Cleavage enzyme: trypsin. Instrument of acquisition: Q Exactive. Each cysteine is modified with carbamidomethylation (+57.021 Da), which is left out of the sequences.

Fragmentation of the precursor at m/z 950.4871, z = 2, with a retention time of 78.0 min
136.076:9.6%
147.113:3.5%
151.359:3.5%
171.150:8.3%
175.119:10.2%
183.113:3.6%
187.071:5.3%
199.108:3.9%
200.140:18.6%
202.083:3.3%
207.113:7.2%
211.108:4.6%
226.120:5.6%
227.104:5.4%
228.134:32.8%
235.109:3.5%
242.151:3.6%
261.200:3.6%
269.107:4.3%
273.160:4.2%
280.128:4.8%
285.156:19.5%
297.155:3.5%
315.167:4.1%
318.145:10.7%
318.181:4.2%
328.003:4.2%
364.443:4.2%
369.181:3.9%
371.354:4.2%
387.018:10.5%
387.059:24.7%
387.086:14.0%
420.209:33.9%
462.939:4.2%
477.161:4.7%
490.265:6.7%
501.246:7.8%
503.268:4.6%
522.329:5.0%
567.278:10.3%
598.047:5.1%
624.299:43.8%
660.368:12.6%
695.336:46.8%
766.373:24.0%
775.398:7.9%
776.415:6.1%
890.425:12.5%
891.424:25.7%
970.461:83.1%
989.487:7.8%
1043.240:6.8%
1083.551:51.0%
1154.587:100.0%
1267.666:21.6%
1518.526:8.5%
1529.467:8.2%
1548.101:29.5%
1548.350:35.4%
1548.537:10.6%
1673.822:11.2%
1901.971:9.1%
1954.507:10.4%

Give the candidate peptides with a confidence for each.
NLGFNSIALGFAAGFTGDK (almost certain)

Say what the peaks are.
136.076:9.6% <n/a>
147.113:3.5% <y(1)>
151.359:3.5% <n/a>
171.150:8.3% <n/a>
175.119:10.2% <n/a>
183.113:3.6% <n/a>
187.071:5.3% <n/a>
199.108:3.9% <n/a>
200.140:18.6% <a(2)>
202.083:3.3% <internal NS>
207.113:7.2% <n/a>
211.108:4.6% <b(2)-NH3>
226.120:5.6% <n/a>
227.104:5.4% <n/a>
228.134:32.8% <b(2)>
235.109:3.5% <n/a>
242.151:3.6% <internal ALG>
261.200:3.6% <n/a>
269.107:4.3% <n/a>
273.160:4.2% <n/a>
280.128:4.8% <n/a>
285.156:19.5% <b(3)>
297.155:3.5% <internal NSI-H2O>
315.167:4.1% <internal NSI>
318.145:10.7% <n/a>
318.181:4.2% <n/a>
328.003:4.2% <n/a>
364.443:4.2% <n/a>
369.181:3.9% <n/a>
371.354:4.2% <n/a>
387.018:10.5% <n/a>
387.059:24.7% <n/a>
387.086:14.0% <n/a>
420.209:33.9% <y(4)>
462.939:4.2% <n/a>
477.161:4.7% <n/a>
490.265:6.7% <n/a>
501.246:7.8% <n/a>
503.268:4.6% <n/a>
522.329:5.0% <n/a>
567.278:10.3% <y(5)>
598.047:5.1% <n/a>
624.299:43.8% <y(6)>
660.368:12.6% <n/a>
695.336:46.8% <y(7)>
766.373:24.0% <y(8)>
775.398:7.9% <n/a>
776.415:6.1% <n/a>
890.425:12.5% <n/a>
891.424:25.7% <n/a>
970.461:83.1% <y(10)>
989.487:7.8% <n/a>
1043.240:6.8% <n/a>
1083.551:51.0% <y(11)>
1154.587:100.0% <y(12)>
1267.666:21.6% <y(13)>
1518.526:8.5% <n/a>
1529.467:8.2% <n/a>
1548.101:29.5% <n/a>
1548.350:35.4% <n/a>
1548.537:10.6% <n/a>
1673.822:11.2% <n/a>
1901.971:9.1% <n/a>
1954.507:10.4% <n/a>
Probably mixed in: GLFLDSVYLQQNSFDEVDDAVSVER [z=3] - 175.119 y(1), 318.181 b(3), 490.265 y(4), 660.368 y(6), 775.398 y(7), 890.425 y(8), 989.487 y(9)